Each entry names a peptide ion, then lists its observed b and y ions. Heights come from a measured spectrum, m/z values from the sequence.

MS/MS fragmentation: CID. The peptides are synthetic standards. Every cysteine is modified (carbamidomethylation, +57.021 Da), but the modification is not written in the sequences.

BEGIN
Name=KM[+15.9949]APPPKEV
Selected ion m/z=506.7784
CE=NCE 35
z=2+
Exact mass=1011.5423
• 222.617  1 b4^2+
• 247.129  6 y2
• 271.144  15 b5^2+
• 276.138  6 b2
• 319.670  6 b6^2+
• 333.695  2 y6^2+
• 347.175  20 b3
• 375.224  8 y3
• 383.718  22 b7^2+
• 442.731  4 y8^2+
• 444.228  11 b4
• 448.239  100 b8^2+
• 472.277  10 y4
• 541.280  12 b5
• 569.329  9 y5
• 638.333  5 b6
• 666.382  44 y6
• 737.419  18 y7
• 766.428  46 b7
• 884.455  22 y8
END

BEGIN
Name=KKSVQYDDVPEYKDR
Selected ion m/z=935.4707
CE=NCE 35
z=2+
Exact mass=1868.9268
• 418.241  2 y3
• 443.298  4 b4
• 571.356  5 b5
• 581.304  19 y4
• 650.296  1 y10^2+
• 710.347  2 y5
• 714.326  2 y11^2+
• 734.420  7 b6
• 763.860  2 y12^2+
• 790.901  1 b13^2+
• 807.400  100 y6
• 848.415  2 b14^2+
• 849.446  26 b7
• 871.423  48 y14^2+
• 906.468  81 y7
• 964.473  45 b8
• 1021.495  42 y8
• 1063.542  39 b9
• 1136.522  21 y9
• 1289.637  12 b11
• 1299.585  31 y10
• 1427.644  13 y11
• 1452.701  3 b12
• 1526.712  9 y12
• 1580.796  2 b13
• 1613.744  15 y13
• 1695.822  20 b14
END

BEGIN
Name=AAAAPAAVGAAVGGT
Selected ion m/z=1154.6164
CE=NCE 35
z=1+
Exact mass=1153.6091
• 382.208  2 b5
• 453.246  2 b6
• 524.283  3 b7
• 532.273  1 y7
• 623.351  16 b8
• 631.341  4 y8
• 680.373  13 b9
• 702.378  4 y9
• 751.410  28 b10
• 822.447  43 b11
• 870.468  37 y11
• 921.515  100 b12
• 941.505  9 y12
• 978.537  36 b13
• 1012.542  3 y13
• 1035.558  32 b14
END

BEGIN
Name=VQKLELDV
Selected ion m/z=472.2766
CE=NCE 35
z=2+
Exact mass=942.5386
• 228.134  30 b2
• 233.113  21 y2
• 346.197  9 y3
• 356.229  7 b3
• 413.737  100 b7^2+
• 422.742  14 y7^2+
• 588.324  9 y5
• 598.356  16 b5
• 711.440  27 b6
• 716.419  85 y6
• 826.467  20 b7
• 844.477  14 y7
END

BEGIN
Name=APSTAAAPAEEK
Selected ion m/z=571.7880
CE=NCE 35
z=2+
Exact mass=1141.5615
• 169.097  2 b2
• 256.129  4 b3
• 276.155  8 y2
• 357.177  8 b4
• 358.185  2 y7^2+
• 393.703  3 y8^2+
• 405.198  2 y3
• 428.214  21 b5
• 444.227  1 y9^2+
• 476.235  3 y4
• 487.743  3 y10^2+
• 499.251  17 b6
• 536.269  48 y11^2+
• 644.325  45 y6
• 715.362  100 y7
• 786.399  43 y8
• 867.421  11 b10
• 887.447  16 y9
• 974.479  29 y10
• 996.463  4 b11
END

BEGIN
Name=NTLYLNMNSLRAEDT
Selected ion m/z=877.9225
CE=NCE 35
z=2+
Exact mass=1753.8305
• 329.182  15 b3
• 364.135  2 y3
• 435.172  11 y4
• 492.245  16 b4
• 591.273  56 y5
• 605.329  14 b5
• 660.840  30 b11^2+
• 696.359  24 b12^2+
• 704.357  21 y6
• 713.835  3 y12^2+
• 719.372  7 b6
• 760.880  100 b13^2+
• 770.377  19 y13^2+
• 791.389  24 y7
• 818.393  87 b14^2+
• 820.901  4 y14^2+
• 850.413  18 b7
• 905.432  30 y8
• 964.456  9 b8
• 1036.473  23 y9
• 1051.488  8 b9
• 1150.516  56 y10
• 1164.572  21 b10
• 1263.600  36 y11
• 1320.673  58 b11
• 1391.710  17 b12
• 1426.663  30 y12
• 1520.753  10 b13
• 1539.747  5 y13
END

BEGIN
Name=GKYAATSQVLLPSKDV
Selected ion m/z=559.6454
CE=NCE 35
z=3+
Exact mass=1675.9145
• 186.124  5 b2
• 233.113  1 y2
• 273.150  12 y5^2+
• 329.692  6 y6^2+
• 386.234  3 y7^2+
• 404.203  1 b8^2+
• 420.224  2 b4
• 435.768  2 y8^2+
• 448.240  2 y4
• 453.738  8 b9^2+
• 491.261  4 b5
• 499.798  2 y9^2+
• 510.280  20 b10^2+
• 543.314  3 y10^2+
• 545.293  100 y5
• 566.822  7 b11^2+
• 592.309  5 b6
• 615.348  1 b12^2+
• 658.377  25 y6
• 679.341  2 b7
• 722.912  10 b14^2+
• 771.461  12 y7
• 780.425  51 b15^2+
• 807.400  2 b8
• 870.529  1 y8
• 906.468  5 b9
• 1019.552  4 b10
• 1132.636  4 b11
END

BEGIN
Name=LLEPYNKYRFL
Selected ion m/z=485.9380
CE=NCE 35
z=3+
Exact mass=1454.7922
• 227.175  17 b2
• 356.218  4 b3
• 420.740  2 y6^2+
• 429.740  4 b7^2+
• 435.271  1 y3
• 502.272  2 y7^2+
• 550.798  32 y8^2+
• 598.335  3 y4
• 615.319  83 y9^2+
• 616.334  100 b5
• 662.856  1 b10^2+
• 671.861  43 y10^2+
• 730.377  2 b6
END

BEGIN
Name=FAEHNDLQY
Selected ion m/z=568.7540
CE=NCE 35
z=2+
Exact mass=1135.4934
• 182.081  9 y1
• 310.140  7 y2
• 414.188  9 b7^2+
• 423.224  13 y3
• 478.217  100 b8^2+
• 485.214  1 b4
• 599.257  1 b5
• 714.284  5 b6
• 827.368  26 b7
• 918.395  1 y7
• 955.427  36 b8
END

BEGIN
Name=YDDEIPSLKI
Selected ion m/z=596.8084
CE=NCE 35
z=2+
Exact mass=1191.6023
• 260.197  9 y2
• 279.098  14 b2
• 373.281  1 y3
• 394.124  8 b3
• 457.763  6 y8^2+
• 460.313  5 y4
• 523.167  15 b4
• 531.261  15 b9^2+
• 557.366  100 y5
• 636.251  38 b5
• 670.450  14 y6
• 733.304  2 b6
• 799.492  6 y7
• 820.336  2 b7
• 914.519  23 y8
• 933.420  12 b8
• 1029.546  4 y9
• 1061.515  4 b9
END

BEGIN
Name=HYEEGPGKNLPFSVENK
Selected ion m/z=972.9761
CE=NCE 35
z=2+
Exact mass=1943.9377
• 301.130  16 b2
• 390.198  8 y3
• 430.172  3 b3
• 489.267  2 y4
• 559.215  26 b4
• 576.299  16 y5
• 588.325  3 y10^2+
• 616.236  11 b5
• 616.835  5 y11^2+
• 665.362  3 y12^2+
• 685.330  7 b12^2+
• 693.872  7 y13^2+
• 723.367  8 y6
• 728.846  5 b13^2+
• 758.394  8 y14^2+
• 770.310  15 b7
• 778.381  13 b14^2+
• 820.420  100 y7
• 822.915  23 y15^2+
• 842.902  25 b15^2+
• 898.405  28 b8
• 899.923  36 b16^2+
• 904.447  62 y16^2+
• 933.504  30 y8
• 1012.448  3 b9
• 1047.547  31 y9
• 1125.532  80 b10
• 1175.642  8 y10
• 1222.585  3 b11
• 1232.663  5 y11
• 1329.716  26 y12
• 1369.654  25 b12
• 1386.738  43 y13
• 1456.686  5 b13
• 1515.780  15 y14
• 1555.754  23 b14
• 1644.823  16 y15
• 1684.797  13 b15
END